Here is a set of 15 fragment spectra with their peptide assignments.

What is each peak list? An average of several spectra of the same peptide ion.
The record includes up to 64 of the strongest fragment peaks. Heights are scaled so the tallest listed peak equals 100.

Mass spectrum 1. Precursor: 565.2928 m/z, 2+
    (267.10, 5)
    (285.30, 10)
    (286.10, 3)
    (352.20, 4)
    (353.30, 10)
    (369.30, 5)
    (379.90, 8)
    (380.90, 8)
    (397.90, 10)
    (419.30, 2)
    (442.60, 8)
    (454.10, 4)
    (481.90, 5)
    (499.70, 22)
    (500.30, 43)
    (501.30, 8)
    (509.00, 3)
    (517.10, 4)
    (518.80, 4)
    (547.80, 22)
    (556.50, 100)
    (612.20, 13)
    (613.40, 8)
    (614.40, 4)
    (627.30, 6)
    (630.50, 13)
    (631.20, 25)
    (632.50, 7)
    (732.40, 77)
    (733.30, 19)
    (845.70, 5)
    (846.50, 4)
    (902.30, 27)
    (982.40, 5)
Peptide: LNGITMPNNR
ID confidence: 99%
Explained peaks: b3-H2O (267.10) | b3 (285.30) | y4 (500.30) | y4+i (501.30) | y9(2+) (509.00) | parent-H2O(2+) (556.50) | b6-H2O (612.20) | b6 (630.50) | y5 (631.20) | y6 (732.40) | y6+i (733.30) | y8 (902.30)

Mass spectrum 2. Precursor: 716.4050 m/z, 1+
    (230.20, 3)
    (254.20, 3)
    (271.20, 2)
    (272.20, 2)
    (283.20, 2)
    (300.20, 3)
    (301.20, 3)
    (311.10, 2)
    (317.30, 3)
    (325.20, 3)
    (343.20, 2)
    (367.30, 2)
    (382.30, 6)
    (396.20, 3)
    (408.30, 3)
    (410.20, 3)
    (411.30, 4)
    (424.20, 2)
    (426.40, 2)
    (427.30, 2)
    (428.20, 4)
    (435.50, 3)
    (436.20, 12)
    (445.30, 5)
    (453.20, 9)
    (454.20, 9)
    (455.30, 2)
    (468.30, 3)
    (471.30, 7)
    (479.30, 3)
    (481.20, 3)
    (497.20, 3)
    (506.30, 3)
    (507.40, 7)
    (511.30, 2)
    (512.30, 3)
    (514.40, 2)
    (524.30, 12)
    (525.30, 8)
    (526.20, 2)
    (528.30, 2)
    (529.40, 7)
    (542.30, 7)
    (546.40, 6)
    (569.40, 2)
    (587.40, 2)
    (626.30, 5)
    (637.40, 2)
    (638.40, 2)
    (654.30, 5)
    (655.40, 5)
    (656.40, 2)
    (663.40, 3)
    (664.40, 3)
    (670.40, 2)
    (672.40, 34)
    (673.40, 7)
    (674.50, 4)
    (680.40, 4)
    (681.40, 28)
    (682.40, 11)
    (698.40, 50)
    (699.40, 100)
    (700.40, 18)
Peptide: GLTQAAR
ID confidence: 99%
Explained peaks: b5-H2O (453.20) | b6-H2O (524.30) | parent-H2O (698.40) | parent-NH3 (699.40)

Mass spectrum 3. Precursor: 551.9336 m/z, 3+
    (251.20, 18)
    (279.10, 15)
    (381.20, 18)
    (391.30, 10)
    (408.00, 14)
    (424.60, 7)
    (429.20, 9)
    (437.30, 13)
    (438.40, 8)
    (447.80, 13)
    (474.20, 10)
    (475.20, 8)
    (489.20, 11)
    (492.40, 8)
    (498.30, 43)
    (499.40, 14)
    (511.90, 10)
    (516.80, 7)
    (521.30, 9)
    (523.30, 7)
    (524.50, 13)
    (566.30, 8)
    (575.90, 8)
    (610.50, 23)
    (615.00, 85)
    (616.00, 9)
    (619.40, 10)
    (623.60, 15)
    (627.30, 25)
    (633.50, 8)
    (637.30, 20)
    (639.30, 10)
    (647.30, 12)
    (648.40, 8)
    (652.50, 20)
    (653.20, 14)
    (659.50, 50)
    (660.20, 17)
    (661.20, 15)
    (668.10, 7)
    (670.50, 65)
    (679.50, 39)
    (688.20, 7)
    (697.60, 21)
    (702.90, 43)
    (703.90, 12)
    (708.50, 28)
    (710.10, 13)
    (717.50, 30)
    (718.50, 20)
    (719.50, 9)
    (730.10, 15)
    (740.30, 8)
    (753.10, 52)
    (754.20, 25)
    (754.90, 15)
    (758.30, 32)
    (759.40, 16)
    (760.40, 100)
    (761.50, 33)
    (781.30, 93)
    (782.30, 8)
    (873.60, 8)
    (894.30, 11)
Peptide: MFEPM(ox)ELTNDAVIK
ID confidence: 95%
Explained peaks: a2 (251.20) | b2 (279.10) | y8(2+) (437.30) | b7(2+) (447.80) | b8(2+) (498.30) | y10-H2O(2+) (566.30) | b5 (652.50) | y6 (659.50) | y12(2+) (688.20) | y7 (760.40) | y7+i (761.50) | b6 (781.30) | b6+i (782.30) | y8 (873.60) | b7 (894.30)

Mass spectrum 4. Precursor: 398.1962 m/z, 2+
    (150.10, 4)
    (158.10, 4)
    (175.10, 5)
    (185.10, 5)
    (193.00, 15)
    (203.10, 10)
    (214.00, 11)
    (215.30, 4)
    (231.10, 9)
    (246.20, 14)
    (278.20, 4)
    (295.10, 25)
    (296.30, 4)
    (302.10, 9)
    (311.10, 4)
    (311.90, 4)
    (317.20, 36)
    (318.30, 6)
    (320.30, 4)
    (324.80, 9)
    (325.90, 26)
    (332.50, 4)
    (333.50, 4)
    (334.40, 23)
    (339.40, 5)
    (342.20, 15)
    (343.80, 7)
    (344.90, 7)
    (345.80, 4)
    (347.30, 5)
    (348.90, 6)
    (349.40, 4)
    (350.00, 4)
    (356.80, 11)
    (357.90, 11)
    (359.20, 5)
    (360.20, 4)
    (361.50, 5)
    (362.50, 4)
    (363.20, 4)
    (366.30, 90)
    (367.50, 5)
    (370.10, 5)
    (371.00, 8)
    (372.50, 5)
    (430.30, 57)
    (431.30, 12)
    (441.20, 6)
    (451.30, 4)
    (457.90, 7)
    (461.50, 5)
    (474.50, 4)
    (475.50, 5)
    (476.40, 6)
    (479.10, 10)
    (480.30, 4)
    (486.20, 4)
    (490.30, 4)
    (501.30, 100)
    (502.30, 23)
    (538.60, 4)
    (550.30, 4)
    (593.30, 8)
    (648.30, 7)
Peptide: M(ox)M(ox)ALAAR
ID confidence: 99%
Explained peaks: y1-NH3 (158.10) | y1 (175.10) | y2 (246.20) | b2 (295.10) | y3 (317.20) | y6(2+) (324.80) | b3 (366.30) | y4 (430.30) | y4+i (431.30) | b4 (479.10) | b4+i (480.30) | y5 (501.30) | y5+i (502.30) | b5 (550.30) | y6 (648.30)

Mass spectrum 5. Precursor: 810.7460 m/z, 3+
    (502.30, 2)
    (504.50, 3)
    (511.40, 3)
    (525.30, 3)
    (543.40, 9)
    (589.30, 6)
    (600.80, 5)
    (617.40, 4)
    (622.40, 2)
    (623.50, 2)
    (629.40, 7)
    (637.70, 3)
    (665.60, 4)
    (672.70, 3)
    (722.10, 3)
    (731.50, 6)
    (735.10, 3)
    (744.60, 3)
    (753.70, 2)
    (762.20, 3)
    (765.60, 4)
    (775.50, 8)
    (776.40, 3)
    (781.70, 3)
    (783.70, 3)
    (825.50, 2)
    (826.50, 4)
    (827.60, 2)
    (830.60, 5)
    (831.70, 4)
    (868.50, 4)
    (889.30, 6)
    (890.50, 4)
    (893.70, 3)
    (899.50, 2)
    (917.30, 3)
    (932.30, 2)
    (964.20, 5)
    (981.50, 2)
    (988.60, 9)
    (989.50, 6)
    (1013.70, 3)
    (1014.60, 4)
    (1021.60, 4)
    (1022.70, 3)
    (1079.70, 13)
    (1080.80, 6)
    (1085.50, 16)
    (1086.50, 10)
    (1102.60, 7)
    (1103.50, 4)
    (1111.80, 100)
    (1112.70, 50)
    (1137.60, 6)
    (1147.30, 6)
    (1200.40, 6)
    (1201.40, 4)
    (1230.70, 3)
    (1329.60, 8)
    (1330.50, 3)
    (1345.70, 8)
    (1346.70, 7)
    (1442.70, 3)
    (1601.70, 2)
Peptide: HAPVVLNVSALEDPVNWSAM(ox)HK
ID confidence: 99%
Explained peaks: y4 (502.30) | b5 (504.50) | y9(2+) (543.40) | y5 (589.30) | b6 (617.40) | b7 (731.50) | y6 (775.50) | y6+i (776.40) | b8 (830.60) | y7 (889.30) | y17(2+) (964.20) | b10 or y8 (988.60) | y18(2+) (1013.70) | y9 (1085.50) | y9+i (1086.50) | y20(2+) (1111.80) | y21(2+) (1147.30) | b12 (1230.70) | y11 (1329.60) | y11+i (1330.50) | b13 (1345.70) | b13+i (1346.70)

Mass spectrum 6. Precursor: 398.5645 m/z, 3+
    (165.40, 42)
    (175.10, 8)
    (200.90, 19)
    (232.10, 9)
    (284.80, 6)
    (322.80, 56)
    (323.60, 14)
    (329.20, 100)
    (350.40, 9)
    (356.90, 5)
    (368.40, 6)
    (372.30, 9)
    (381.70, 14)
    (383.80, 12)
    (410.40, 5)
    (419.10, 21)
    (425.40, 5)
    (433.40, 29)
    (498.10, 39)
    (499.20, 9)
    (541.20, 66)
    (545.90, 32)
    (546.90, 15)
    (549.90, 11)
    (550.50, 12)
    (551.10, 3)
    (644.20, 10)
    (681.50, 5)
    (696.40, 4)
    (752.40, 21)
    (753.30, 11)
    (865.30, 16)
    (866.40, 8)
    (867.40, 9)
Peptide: LSIHVPFAPGR
ID confidence: 99%
Explained peaks: y3(2+) (165.40) | y1 (175.10) | b2 (200.90) | y2 (232.10) | y6(2+) (322.80) | y3 (329.20) | y7(2+) (372.30) | b8(2+) (433.40) | y10(2+) (541.20) | y6 (644.20) | b8 (865.30) | b8+i (866.40)

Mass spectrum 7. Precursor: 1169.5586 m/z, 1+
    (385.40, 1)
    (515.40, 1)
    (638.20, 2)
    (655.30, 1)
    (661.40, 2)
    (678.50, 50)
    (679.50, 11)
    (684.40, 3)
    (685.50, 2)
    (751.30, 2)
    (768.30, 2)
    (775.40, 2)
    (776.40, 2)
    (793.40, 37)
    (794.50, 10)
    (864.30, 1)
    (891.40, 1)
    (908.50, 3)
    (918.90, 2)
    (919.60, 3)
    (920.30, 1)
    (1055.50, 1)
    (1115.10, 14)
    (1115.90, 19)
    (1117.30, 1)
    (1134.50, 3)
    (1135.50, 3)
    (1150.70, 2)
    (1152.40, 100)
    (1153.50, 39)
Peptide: NFDDYILGGR
ID confidence: 99%
Explained peaks: y6 (678.50) | y6+i (679.50) | y7 (793.40) | y7+i (794.50) | y8 (908.50)

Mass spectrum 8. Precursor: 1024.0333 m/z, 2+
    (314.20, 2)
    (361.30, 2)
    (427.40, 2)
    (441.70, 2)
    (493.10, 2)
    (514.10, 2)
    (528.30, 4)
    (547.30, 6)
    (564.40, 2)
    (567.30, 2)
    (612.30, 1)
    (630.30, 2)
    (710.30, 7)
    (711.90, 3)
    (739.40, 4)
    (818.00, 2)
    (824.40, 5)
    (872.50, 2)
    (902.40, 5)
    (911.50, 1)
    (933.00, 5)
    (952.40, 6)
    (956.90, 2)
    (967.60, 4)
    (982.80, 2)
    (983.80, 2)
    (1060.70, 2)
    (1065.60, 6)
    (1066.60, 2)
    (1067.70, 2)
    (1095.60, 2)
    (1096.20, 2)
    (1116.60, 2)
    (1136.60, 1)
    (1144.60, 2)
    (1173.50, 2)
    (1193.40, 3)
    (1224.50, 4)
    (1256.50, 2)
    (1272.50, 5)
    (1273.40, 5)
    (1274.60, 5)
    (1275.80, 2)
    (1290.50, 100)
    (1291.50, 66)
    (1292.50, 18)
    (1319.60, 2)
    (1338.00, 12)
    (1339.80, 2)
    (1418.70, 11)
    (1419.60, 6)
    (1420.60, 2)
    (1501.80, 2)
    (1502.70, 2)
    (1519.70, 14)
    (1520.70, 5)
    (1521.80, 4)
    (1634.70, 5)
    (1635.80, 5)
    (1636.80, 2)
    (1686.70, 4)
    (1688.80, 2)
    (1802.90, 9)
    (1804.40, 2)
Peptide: LAEVDTKPQLEIYADDVK
ID confidence: 99%
Explained peaks: b3 (314.20) | y3 (361.30) | b5 (528.30) | y5 (547.30) | y6 (710.30) | b7-H2O (739.40) | y14(2+) (818.00) | y8 (952.40) | y17(2+) (967.60) | y9 (1065.60) | y9+i (1066.60) | b10 (1095.60) | y10 (1193.40) | b11 (1224.50) | y11-H2O (1272.50) | y11 (1290.50) | y11+i (1291.50) | b12 (1338.00) | y12 (1418.70) | y12+i (1419.60) | y13-H2O (1501.80) | y13 (1519.70) | y13+i (1520.70) | y14 (1634.70) | y14+i (1635.80) | b15 (1686.70)

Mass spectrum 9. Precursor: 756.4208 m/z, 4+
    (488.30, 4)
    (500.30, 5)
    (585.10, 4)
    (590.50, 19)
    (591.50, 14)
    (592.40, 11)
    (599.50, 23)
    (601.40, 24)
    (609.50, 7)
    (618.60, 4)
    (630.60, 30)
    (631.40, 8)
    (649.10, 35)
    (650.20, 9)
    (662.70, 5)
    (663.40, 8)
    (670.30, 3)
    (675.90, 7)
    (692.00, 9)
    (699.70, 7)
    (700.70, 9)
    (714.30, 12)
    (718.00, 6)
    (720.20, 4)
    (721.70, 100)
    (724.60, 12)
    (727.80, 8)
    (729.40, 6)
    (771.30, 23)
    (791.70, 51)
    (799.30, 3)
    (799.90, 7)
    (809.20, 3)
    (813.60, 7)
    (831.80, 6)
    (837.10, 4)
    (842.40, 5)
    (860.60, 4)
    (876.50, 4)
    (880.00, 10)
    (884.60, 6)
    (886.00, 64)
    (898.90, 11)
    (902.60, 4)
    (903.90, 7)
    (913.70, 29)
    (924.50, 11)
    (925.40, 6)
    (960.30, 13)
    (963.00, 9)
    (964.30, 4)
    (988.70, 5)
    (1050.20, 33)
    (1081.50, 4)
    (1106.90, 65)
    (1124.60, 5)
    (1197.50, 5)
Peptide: IGQVKDENITVVWVPGAYELPLAAGALAK
ID confidence: 90%
Explained peaks: b11(2+) (599.50) | y7 (601.40) | b12(2+) (649.10) | y8 (714.30) | y15(2+) (721.70) | y16(2+) (771.30) | b14(2+) (791.70) | b17(2+) (903.90) | y18(2+) (913.70) | y10 (924.50) | y10+i (925.40) | y19(2+) (963.00) | b19(2+) (1050.20) | b10-NH3 (1081.50) | b20(2+) (1106.90) | b11 (1197.50)

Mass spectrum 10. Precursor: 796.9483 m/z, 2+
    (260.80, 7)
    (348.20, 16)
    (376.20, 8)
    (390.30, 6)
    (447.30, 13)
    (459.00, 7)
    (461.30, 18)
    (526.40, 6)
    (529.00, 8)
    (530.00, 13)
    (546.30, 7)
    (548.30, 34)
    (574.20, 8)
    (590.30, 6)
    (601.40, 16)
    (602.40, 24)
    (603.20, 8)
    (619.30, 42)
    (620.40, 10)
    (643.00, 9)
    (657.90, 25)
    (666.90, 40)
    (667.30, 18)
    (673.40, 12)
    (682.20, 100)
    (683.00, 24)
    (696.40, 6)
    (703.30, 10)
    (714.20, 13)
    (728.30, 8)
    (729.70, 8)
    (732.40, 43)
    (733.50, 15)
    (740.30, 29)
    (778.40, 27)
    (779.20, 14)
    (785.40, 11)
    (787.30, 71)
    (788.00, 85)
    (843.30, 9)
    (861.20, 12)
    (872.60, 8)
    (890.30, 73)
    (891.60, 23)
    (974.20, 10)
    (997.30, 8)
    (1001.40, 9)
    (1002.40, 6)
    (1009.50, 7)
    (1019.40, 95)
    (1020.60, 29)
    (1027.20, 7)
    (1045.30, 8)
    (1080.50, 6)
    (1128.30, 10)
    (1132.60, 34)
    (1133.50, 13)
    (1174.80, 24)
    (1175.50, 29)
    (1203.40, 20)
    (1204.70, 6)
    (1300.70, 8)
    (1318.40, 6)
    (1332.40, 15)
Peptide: IFEALESALATATKK
ID confidence: 99%
Explained peaks: y3 (376.20) | b3 (390.30) | y4 (447.30) | b4 (461.30) | a5 (546.30) | y5 (548.30) | b5 (574.20) | y6-H2O (601.40) | y12(2+) or y6-NH3 (602.40) | y6 (619.30) | y6+i (620.40) | y13(2+) (666.90) | b6 (703.30) | y7 (732.40) | y7+i (733.50) | y14(2+) (740.30) | y8-H2O (785.40) | parent-H2O(2+) (788.00) | b8-H2O (843.30) | b8 (861.20) | y9 (890.30) | y10 (1019.40) | y10+i (1020.60) | b10 (1045.30) | y11 (1132.60) | y11+i (1133.50) | y12 (1203.40) | b13-H2O (1300.70) | b13 (1318.40)

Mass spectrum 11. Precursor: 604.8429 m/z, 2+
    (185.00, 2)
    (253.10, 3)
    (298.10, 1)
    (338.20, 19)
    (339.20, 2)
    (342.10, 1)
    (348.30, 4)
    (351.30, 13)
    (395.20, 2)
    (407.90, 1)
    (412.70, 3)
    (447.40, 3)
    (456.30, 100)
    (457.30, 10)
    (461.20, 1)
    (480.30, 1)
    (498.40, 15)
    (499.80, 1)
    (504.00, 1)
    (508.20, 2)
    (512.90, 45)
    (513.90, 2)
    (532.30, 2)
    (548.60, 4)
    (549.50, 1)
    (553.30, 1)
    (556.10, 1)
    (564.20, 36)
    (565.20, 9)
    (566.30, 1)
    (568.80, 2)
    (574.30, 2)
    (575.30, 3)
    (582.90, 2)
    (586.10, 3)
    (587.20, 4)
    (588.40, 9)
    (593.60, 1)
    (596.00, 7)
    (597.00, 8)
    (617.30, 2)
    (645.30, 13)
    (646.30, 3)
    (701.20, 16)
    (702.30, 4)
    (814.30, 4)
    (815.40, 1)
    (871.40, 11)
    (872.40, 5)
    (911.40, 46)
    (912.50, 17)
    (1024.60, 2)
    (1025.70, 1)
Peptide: LALPLHPEYR
ID confidence: 99%
Explained peaks: y2 (338.20) | y5(2+) (351.30) | y7(2+) (456.30) | b5 (508.20) | y8(2+) (512.90) | y4 (564.20) | y4+i (565.20) | b6 (645.30) | b6+i (646.30) | y5 (701.20) | y5+i (702.30) | y6 (814.30) | y6+i (815.40) | b8 (871.40) | b8+i (872.40) | y7 (911.40) | y7+i (912.50) | y8 (1024.60) | y8+i (1025.70)

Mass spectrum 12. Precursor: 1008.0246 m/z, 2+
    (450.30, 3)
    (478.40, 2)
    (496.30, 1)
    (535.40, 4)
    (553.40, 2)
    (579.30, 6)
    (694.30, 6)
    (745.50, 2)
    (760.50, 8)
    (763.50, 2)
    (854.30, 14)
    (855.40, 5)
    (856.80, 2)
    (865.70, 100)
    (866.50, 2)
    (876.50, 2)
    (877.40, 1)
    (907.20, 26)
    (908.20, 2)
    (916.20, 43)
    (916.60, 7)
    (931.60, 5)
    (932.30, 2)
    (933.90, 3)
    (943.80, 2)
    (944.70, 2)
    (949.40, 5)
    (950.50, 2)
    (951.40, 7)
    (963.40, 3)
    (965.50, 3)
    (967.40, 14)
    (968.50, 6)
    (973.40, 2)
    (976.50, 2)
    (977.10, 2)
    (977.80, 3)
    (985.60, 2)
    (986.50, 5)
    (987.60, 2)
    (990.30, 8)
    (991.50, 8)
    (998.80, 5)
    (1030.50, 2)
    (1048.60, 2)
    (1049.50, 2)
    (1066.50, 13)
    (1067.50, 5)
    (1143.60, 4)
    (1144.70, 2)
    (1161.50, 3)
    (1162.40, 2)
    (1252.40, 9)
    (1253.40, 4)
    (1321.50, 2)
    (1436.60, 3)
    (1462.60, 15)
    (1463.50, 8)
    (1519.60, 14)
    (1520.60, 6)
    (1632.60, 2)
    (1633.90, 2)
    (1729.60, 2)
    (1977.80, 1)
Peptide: IATPLGPLWVIC(cam)DEQFR
ID confidence: 99%
Explained peaks: y3 (450.30) | b5-H2O (478.40) | b5 (496.30) | b6-H2O (535.40) | y4 (579.30) | y5 (694.30) | b8-H2O (745.50) | y12(2+) (760.50) | b8 (763.50) | y6 (854.30) | y6+i (855.40) | y14(2+) (865.70) | y15-H2O(2+) (907.20) | y15(2+) (916.20) | b9-H2O (931.60) | y16(2+) (951.40) | y7 (967.40) | y7+i (968.50) | b10-H2O (1030.50) | b10 (1048.60) | y8 (1066.50) | y8+i (1067.50) | b11-H2O (1143.60) | b11-H2O+i (1144.70) | b11 (1161.50) | b11+i (1162.40) | y9 (1252.40) | y9+i (1253.40) | b12 (1321.50) | b13 (1436.60) | y11 (1462.60) | y11+i (1463.50) | y12 (1519.60) | y12+i (1520.60) | y13 (1632.60)

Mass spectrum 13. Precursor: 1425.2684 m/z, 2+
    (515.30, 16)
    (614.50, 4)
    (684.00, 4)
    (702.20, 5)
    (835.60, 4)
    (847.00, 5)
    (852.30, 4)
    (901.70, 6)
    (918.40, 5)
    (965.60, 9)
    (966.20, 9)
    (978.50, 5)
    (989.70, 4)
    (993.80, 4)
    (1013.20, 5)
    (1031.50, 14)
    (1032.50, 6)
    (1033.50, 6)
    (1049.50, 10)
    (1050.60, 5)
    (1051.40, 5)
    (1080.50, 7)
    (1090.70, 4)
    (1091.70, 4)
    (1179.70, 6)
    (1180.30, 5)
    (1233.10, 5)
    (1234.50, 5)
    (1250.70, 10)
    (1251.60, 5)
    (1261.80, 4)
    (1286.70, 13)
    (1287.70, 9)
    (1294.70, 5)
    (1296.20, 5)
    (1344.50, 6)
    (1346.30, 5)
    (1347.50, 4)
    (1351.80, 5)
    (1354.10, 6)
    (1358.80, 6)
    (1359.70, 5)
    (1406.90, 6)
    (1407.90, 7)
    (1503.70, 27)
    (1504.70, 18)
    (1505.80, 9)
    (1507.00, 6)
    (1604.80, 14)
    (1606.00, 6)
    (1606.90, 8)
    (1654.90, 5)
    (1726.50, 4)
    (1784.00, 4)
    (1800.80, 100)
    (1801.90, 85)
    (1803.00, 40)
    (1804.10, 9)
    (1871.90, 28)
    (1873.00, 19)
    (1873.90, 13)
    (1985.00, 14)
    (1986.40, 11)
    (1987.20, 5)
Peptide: GSELSLYDIAPVTPGVAVDLSHIPTAVK
ID confidence: 99%
Explained peaks: y5 (515.30) | y9 (965.60) | b9 (978.50) | b10-H2O (1031.50) | b10-H2O+i (1032.50) | b10 (1049.50) | y10 (1080.50) | y11 (1179.70) | y12 (1250.70) | y12+i (1251.60) | y14 (1406.90) | y15 (1503.70) | y15+i (1504.70) | y16 (1604.80) | y16+i (1606.00) | y18-NH3 (1784.00) | y18 (1800.80) | y18+i (1801.90) | y19 (1871.90) | y19+i (1873.00) | y20 (1985.00)

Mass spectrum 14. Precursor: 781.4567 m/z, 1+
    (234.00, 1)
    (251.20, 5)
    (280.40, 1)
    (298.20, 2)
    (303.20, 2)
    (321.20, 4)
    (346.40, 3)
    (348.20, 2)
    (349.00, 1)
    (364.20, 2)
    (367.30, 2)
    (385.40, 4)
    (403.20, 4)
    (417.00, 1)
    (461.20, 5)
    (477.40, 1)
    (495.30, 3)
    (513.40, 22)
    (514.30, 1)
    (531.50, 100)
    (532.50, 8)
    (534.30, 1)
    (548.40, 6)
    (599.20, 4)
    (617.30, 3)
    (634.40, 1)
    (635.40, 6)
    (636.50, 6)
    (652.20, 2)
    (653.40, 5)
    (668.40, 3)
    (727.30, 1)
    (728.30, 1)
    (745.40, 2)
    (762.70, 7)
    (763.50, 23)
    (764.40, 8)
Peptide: LHPLSSK
ID confidence: 99%
Explained peaks: y5-H2O (513.40) | y5 (531.50) | y5+i (532.50) | y6 (668.40) | parent-H2O (763.50)

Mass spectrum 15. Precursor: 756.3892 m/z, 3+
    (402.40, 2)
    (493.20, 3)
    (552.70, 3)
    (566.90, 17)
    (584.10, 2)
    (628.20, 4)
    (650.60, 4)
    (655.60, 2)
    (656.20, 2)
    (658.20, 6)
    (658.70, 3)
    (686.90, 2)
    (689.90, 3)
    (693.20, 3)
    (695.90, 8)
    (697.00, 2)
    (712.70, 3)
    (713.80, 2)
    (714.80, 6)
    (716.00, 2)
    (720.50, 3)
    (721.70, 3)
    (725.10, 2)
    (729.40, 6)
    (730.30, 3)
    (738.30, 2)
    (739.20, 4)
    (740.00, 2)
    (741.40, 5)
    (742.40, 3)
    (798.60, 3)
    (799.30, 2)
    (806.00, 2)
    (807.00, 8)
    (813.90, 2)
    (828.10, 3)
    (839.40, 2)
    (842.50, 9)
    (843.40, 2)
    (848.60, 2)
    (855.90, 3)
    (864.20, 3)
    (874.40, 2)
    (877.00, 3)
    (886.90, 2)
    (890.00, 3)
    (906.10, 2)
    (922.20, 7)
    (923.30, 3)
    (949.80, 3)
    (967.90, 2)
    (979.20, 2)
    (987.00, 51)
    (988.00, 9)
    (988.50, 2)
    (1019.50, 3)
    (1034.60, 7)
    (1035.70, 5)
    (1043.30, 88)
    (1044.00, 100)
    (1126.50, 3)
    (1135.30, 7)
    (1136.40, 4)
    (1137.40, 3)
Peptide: LLPHIPADQFPAQALAC(cam)ELY
ID confidence: 99%
Explained peaks: b10(2+) (566.90) | b16(2+) (842.50) | b18(2+) (987.00) | b19(2+) (1044.00)

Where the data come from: Sample species: Escherichia coli. Fragmentation by CID. The fragment scans are low resolution (about ±0.5 m/z).